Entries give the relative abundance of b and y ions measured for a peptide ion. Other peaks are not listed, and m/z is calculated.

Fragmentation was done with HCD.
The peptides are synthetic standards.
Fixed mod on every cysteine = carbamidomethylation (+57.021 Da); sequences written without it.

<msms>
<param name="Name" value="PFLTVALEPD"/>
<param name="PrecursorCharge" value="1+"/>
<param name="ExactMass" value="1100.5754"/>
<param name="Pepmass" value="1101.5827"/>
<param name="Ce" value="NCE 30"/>
<Mz>231.098 245.128 358.213 459.260 558.329 629.366 742.450 871.492</Mz>
<int>28 96 100 73 42 92 23 31</int>
<ion>"y2" "b2" "b3" "b4" "b5" "b6" "b7" "b8"</ion>
</msms>

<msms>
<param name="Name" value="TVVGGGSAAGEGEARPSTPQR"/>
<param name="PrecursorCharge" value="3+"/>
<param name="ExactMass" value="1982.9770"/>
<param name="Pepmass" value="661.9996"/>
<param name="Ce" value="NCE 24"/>
<Mz>201.123 300.192 357.213 549.786 642.818 678.337 685.363 713.855 757.384 785.882 814.393 842.904 892.438</Mz>
<int>44 11 3 2 11 12 1 10 9 12 24 95 100</int>
<ion>"b2" "b3" "b4" "y10^2+" "y12^2+" "y13^2+" "y6" "y14^2+" "b10" "y16^2+" "y17^2+" "y18^2+" "y19^2+"</ion>
</msms>

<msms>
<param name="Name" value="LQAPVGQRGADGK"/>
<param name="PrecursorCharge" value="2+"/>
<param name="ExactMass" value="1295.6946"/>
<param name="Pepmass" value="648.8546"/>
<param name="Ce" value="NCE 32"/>
<Mz>147.113 204.134 242.150 313.187 319.161 447.220 492.765 528.283 592.313 788.401 850.489 887.469 978.548 984.522 1055.559 1093.575</Mz>
<int>4 26 87 33 5 3 59 51 11 21 3 11 3 100 63 21</int>
<ion>"y1" "y2" "b2" "b3" "y3" "y5" "y10^2+" "y11^2+" "y12^2+" "y8" "b8" "y9" "b10" "y10" "y11" "b11"</ion>
</msms>

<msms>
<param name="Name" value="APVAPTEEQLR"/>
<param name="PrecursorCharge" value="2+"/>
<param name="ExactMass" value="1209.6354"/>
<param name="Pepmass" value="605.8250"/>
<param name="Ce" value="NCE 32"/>
<Mz>169.097 175.119 268.166 339.203 416.262 436.727 472.246 545.304 570.306 674.347 775.394 872.447 943.484 1042.553</Mz>
<int>22 3 35 20 2 17 7 3 9 4 7 100 42 20</int>
<ion>"b2" "y1" "b3" "b4" "y3" "y7^2+" "y8^2+" "y4" "y10^2+" "y5" "y6" "y7" "y8" "y9"</ion>
</msms>